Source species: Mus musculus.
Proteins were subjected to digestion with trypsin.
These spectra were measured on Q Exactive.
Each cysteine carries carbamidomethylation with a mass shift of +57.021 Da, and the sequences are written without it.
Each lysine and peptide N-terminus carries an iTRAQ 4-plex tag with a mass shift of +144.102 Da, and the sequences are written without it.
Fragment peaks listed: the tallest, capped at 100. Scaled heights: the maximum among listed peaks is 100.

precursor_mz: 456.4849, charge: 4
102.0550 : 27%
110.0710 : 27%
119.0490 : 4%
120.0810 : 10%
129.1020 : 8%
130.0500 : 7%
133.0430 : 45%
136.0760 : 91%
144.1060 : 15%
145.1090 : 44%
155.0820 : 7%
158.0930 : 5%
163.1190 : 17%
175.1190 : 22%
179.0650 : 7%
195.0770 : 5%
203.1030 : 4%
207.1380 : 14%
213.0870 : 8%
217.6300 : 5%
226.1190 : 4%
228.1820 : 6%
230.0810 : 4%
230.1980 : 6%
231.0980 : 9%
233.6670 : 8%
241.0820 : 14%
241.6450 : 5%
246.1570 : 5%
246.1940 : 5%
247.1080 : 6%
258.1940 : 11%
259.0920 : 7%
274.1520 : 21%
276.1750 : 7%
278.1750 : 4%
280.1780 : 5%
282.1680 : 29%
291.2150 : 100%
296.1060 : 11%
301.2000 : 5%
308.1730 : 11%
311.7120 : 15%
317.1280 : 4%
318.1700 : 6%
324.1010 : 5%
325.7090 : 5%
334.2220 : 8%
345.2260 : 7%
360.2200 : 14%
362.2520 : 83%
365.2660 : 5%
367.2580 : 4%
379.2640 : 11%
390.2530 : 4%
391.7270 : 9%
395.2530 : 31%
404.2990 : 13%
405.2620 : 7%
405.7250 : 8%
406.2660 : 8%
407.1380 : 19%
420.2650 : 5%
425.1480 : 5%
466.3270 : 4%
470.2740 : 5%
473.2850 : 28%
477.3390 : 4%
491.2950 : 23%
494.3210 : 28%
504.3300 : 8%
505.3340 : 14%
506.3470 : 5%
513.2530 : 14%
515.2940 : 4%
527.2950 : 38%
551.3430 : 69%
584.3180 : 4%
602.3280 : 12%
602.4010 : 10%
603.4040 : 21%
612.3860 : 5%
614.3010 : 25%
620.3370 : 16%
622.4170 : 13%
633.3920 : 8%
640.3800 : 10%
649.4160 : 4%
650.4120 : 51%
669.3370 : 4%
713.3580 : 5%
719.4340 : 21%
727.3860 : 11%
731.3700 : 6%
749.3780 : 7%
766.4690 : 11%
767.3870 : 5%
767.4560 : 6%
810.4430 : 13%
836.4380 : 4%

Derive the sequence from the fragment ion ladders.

With m/z 456.4849 and charge 4+, the precursor has a neutral mass of 1821.910 Da.

y series, read from the C-terminus, starting from water plus a proton (19.018):
y1 291.2150: +272.1972 = K(+144.10)
y2 362.2520: +71.0370 = A
y3 491.2950: +129.0430 = E
y4 620.3370: +129.0420 = E
y5 749.3780: +129.0410 = E
Remaining mass between the last y ion and MH+: 1073.54 = a stretch of undetermined residues

b series, N-terminal end first, starting from the mass of a proton (1.007):
b1 282.1680: +281.1607 = H with the terminal +144.10
b2 395.2530: +113.0850 = L/I
b3 494.3210: +99.0680 = V
b4 551.3430: +57.0220 = G
b5 650.4120: +99.0690 = V
b6 810.4430: +160.0310 = C(+57.02)

Across the two ladders, b 810.4430 to the complement of y 749.3780: 264.10 = tentatively T + Y, order unknown

Partial sequence: HLVGVC{264.10}EEEAK. L is written for L/I.

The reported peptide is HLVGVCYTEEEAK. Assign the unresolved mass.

YT accounts for the 264.10 gap (calc. 264.111).
The whole peptide comes to 1821.917 Da, against 1821.910 measured.

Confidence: high, 99%
Matched peaks:
y1 +K	291.2150
y2 +A	362.2520
y3 +E	491.2950
y4 +E	620.3370
y5 +E	749.3780
b1 +H	282.1680
b2 +L	395.2530
b3 +V	494.3210
b4 +G	551.3430
b4^2+	276.1750
b5 +V	650.4120
b5^2+	325.7090
b6 +C	810.4430
b6^2+	405.7250
y2-17	345.2260
y3-18	473.2850
y4-18	602.3280
y5-18	731.3700
a2	367.2580
a3	466.3270
a5	622.4170
int TE-28	203.1030
int TE-18	213.0870
int TE	231.0980
int EE-18	241.0820
int EE	259.0920
int CY-28	296.1060
int GVC	317.1280
int CY	324.1010
int CYT-18	407.1380
int CYT	425.1480
E immonium	102.0550
H immonium	110.0710
C(cam) immonium	133.0430
Y immonium	136.0760
tag ion	145.1090